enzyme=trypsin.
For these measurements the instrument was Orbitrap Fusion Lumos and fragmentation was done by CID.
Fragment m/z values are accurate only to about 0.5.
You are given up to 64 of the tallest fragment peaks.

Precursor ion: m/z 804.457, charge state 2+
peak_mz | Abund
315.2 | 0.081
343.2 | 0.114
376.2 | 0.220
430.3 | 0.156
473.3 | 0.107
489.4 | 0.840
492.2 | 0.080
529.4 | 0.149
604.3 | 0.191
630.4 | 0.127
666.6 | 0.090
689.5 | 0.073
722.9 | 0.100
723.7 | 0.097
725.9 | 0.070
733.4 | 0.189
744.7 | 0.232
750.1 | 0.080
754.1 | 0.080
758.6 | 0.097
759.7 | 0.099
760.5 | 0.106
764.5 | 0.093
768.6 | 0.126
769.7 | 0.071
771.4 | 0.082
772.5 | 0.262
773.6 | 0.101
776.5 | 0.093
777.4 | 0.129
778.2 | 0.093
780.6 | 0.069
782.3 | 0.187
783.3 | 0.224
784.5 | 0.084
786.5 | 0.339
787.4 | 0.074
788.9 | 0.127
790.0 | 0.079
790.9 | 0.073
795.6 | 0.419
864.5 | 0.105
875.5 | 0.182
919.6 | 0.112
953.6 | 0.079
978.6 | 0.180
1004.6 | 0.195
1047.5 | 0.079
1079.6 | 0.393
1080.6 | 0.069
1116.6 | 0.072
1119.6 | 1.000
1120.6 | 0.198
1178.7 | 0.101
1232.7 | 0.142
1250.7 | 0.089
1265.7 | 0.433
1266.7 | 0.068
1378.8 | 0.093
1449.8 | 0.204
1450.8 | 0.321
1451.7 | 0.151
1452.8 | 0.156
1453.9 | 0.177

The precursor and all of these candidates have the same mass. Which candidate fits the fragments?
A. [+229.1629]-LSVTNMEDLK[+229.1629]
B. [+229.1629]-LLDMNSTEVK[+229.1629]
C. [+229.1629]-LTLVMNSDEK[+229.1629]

Choice A, [+229.1629]-LSVTNMEDLK[+229.1629]. Number of matched b and y ions: 18 for A, 6 for B and 5 for C.

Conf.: very high
Interpreted peaks:
| m/z | ion |
|---|---|
| 376.2 | y1+ |
| 489.4 | y2+ |
| 604.3 | y3+ |
| 733.4 | y4+ |
| 864.5 | y5+ |
| 978.6 | y6+ |
| 1079.6 | y7+ |
| 1178.7 | y8+ |
| 1265.7 | y9+ |
| 343.2 | b1+ |
| 430.3 | b2+ |
| 529.4 | b3+ |
| 630.4 | b4+ |
| 875.5 | b6+ |
| 1004.6 | b7+ |
| 1119.6 | b8+ |
| 1232.7 | b9+ |
| 315.2 | a1+ |
| 795.6 | precursor-H2O++ |
| 1080.6 | y7+ isotope |
| 1120.6 | b8+ isotope |
| 1266.7 | y9+ isotope |